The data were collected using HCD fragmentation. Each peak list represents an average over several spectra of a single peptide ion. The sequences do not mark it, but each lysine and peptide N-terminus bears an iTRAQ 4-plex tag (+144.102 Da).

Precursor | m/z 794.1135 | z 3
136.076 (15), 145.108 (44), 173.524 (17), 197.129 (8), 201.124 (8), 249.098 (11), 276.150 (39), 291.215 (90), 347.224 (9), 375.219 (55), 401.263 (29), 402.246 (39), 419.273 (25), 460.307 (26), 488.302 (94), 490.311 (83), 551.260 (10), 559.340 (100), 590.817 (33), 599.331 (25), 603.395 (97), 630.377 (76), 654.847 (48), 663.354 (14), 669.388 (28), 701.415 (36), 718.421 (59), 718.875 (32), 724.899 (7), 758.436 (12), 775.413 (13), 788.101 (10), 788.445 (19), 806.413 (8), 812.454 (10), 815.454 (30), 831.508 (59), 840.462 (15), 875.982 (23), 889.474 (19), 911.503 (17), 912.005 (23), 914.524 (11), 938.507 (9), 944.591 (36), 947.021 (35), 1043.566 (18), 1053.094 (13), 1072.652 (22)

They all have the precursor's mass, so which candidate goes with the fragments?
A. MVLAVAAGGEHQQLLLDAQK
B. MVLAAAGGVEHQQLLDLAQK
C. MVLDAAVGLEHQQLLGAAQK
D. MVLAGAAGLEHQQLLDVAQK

B.

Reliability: secure, 99%
Annotation: 291.215 (y_1), 419.273 (y_2), 490.311 (y_3), 603.395 (y_4), 718.421 (y_5), 831.508 (y_6), 944.591 (y_7), 1072.652 (y_8), 669.388 (y_10++), 840.462 (y_14++), 875.982 (y_15++), 911.503 (y_16++), 947.021 (y_17++), 1053.094 (y_19++), 276.150 (b_1), 375.219 (b_2), 488.302 (b_3), 559.340 (b_4), 630.377 (b_5), 701.415 (b_6), 758.436 (b_7), 815.454 (b_8), 914.524 (b_9), 1043.566 (b_10), 590.817 (b_11++), 654.847 (b_12++), 718.875 (b_13++), 775.413 (b_14++), 889.474 (b_16++), 401.263 (y_2-H2O), 402.246 (y_2-NH3), 724.899 (y_11-H2O++), 938.507 (y_17-NH3++), 347.224 (a_2), 460.307 (a_3), 788.445 (parent-NH3+++), 145.108 (cleaved tag), 912.005 (y_16++ isotope)